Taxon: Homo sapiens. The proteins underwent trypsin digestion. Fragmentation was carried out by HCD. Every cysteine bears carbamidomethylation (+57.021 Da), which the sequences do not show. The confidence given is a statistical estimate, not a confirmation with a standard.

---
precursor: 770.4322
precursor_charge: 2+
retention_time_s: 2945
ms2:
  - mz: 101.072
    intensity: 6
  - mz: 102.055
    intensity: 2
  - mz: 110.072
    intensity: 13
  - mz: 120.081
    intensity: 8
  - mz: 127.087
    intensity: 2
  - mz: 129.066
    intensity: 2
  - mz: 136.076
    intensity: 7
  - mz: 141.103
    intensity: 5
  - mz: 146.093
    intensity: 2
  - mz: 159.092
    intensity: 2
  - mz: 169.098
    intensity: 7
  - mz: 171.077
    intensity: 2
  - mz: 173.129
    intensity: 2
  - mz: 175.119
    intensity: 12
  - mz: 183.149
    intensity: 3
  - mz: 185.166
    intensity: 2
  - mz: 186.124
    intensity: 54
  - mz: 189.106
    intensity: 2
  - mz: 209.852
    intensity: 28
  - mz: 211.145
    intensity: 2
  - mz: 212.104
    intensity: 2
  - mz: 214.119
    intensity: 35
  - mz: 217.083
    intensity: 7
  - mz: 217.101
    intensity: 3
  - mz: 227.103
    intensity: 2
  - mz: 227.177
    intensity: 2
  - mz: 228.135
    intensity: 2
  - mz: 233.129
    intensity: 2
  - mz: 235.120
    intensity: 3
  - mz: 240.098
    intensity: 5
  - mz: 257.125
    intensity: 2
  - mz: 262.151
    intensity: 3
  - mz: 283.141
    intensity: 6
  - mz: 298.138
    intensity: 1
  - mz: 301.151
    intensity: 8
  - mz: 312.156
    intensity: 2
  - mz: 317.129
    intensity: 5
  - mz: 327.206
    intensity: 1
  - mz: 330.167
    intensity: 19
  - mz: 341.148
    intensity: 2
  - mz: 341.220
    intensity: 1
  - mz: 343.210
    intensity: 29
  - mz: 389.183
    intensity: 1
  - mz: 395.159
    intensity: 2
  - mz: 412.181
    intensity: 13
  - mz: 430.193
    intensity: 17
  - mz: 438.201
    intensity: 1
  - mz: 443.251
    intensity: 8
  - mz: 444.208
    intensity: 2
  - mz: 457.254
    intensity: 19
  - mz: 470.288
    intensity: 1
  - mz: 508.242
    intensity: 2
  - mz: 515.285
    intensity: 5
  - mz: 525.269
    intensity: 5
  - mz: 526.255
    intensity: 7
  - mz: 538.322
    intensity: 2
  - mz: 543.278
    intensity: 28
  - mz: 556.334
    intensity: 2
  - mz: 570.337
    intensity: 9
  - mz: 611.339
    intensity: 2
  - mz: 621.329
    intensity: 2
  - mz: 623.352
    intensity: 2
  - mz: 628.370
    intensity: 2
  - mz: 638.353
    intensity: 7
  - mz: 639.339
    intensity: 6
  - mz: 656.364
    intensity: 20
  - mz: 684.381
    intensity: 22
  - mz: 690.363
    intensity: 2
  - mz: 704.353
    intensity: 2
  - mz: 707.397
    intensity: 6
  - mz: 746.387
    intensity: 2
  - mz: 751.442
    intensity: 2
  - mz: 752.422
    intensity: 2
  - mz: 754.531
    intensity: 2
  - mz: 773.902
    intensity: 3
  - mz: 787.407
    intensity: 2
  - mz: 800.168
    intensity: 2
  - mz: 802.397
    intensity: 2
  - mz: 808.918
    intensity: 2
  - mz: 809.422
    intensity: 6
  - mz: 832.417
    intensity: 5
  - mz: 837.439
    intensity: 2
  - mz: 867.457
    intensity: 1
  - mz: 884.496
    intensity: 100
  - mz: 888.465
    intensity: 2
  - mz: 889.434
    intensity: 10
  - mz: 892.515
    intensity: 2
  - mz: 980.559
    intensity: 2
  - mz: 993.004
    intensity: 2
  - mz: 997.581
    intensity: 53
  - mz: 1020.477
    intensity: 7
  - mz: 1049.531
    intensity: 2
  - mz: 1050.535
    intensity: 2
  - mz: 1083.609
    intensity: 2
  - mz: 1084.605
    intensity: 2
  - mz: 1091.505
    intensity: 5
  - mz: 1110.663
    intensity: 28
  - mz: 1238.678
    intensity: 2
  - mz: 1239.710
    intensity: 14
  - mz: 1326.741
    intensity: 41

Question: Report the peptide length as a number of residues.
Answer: Its length is 14 residues.

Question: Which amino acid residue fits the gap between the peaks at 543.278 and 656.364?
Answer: Gap of 113.086 observed, consistent with residue mass 113.084 for leucine or isoleucine (L/I).

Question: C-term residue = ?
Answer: R (arginine).

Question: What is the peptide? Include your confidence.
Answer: {"NVSELIISNLNPAR": "99%"}

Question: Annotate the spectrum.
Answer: 102.06 -> immonium E, 141.10 -> internal-PA-CO, 169.10 -> internal-PA, 175.12 -> y1, 186.12 -> a2, 212.10 -> internal-NP, 214.12 -> b2, 217.08 -> internal-SE, 227.18 -> internal-LI, 228.14 -> internal-NL, 283.14 -> b3-H2O, 301.15 -> b3, 312.16 -> internal-SEL-H2O, 330.17 -> internal-SEL, 343.21 -> y3, 412.18 -> b4-H2O, 430.19 -> b4, 443.25 -> internal-SELI, 457.25 -> y4, 515.29 -> a5, 525.27 -> b5-H2O, 526.26 -> b5-NH3, 543.28 -> b5, 570.34 -> y5, 628.37 -> a6, 638.35 -> b6-H2O, 639.34 -> b6-NH3, 656.36 -> b6, 684.38 -> y6, 751.44 -> b7-H2O, 752.42 -> b7-NH3, 884.50 -> y8, 980.56 -> y9-NH3, 997.58 -> y9, 1083.61 -> b10, 1084.61 -> b10 isotope, 1110.66 -> y10, 1239.71 -> y11, 1326.74 -> y12

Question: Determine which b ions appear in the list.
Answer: b2, b3, b4, b5, b6 and b10.

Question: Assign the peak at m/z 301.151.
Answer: That's b3 at m/z 301.151, in other words the first 3 residues (NVS), charge 1+.

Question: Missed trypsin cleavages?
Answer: The peptide contains none.